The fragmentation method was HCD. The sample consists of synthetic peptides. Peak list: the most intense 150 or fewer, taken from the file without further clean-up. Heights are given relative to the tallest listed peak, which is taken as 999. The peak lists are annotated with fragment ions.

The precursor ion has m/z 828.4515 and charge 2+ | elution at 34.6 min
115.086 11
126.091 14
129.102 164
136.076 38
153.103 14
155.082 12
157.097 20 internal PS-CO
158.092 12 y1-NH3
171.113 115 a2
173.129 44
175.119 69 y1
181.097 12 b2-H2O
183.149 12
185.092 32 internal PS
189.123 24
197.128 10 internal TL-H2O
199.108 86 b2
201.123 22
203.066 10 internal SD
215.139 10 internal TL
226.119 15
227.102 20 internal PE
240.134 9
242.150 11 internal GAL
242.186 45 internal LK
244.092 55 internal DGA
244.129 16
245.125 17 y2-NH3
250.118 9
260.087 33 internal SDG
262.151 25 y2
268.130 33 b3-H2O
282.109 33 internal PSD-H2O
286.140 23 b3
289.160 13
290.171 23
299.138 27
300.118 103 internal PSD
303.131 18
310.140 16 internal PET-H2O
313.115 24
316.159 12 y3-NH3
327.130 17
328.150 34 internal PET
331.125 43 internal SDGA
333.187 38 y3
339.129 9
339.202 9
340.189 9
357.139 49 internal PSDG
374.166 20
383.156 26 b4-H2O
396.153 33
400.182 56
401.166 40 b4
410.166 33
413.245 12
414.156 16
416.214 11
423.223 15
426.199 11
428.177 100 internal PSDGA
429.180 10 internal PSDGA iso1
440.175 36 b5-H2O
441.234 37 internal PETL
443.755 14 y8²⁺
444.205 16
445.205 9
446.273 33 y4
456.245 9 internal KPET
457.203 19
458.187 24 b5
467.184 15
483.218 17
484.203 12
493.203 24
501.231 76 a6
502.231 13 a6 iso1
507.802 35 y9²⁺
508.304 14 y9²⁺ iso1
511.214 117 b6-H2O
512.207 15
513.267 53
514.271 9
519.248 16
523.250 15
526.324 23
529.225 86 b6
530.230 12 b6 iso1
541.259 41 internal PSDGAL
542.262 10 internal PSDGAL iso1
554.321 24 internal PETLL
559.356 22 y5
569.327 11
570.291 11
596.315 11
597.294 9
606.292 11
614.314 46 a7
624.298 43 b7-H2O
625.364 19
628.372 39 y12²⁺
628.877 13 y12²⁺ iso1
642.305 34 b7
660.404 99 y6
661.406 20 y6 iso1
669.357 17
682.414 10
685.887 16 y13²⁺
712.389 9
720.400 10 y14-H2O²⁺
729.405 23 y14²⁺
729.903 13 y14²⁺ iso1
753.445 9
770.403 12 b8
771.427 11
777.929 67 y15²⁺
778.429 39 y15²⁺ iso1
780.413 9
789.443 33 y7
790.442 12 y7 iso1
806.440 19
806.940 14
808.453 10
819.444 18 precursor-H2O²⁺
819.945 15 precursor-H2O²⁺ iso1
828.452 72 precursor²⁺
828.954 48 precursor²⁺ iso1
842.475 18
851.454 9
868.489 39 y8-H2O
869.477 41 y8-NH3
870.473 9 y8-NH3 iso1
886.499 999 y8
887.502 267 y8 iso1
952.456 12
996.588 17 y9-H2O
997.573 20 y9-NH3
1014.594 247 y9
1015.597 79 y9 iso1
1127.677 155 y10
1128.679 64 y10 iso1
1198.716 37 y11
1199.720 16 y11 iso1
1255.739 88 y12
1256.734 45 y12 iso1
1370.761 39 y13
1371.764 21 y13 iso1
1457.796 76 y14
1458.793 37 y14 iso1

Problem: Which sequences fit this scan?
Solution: TPSDGALKPETLLASR (99%)

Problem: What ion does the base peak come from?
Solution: m/z 886.499 is labelled y8, which refers to the last 8 residues (PETLLASR), charge 1+.

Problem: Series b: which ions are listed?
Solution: b2, b3, b4, b5, b6, b7 and b8.

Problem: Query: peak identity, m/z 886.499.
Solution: Assignment for m/z 886.499: y8, i.e. the last 8 residues (PETLLASR), charge 1+.

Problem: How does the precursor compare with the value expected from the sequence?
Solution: The m/z calculates to 828.4518, so the error is -0.3 ppm.